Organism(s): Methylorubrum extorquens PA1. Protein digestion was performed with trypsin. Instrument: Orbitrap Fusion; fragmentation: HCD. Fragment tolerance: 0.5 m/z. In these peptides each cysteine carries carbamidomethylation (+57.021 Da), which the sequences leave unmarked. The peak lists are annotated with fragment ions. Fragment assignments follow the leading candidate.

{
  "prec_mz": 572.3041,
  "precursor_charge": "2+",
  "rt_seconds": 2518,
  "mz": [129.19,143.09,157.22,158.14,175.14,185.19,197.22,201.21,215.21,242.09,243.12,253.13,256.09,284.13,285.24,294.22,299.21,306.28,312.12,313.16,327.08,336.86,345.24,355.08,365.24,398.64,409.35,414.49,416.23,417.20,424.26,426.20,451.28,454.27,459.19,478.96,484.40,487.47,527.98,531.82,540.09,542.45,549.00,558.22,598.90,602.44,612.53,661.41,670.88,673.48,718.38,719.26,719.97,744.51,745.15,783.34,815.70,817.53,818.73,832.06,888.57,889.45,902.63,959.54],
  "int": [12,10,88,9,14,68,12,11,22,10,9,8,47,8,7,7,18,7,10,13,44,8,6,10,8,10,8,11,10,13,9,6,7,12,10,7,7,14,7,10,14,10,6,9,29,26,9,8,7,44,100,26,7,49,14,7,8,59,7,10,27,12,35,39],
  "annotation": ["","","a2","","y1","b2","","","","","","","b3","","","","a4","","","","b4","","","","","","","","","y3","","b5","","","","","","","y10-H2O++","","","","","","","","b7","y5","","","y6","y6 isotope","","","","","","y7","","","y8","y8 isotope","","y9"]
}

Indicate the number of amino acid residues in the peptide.
11 residues in total.

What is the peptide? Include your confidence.
  ALAAVGEDIER - 0.99

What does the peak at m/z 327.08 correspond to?
The identity of the m/z 327.08 peak is b4: the first 4 residues (ALAA), charge 1+.

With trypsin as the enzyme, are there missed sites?
None were missed.

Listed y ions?
y1, y3, y5, y6, y7, y8 and y9.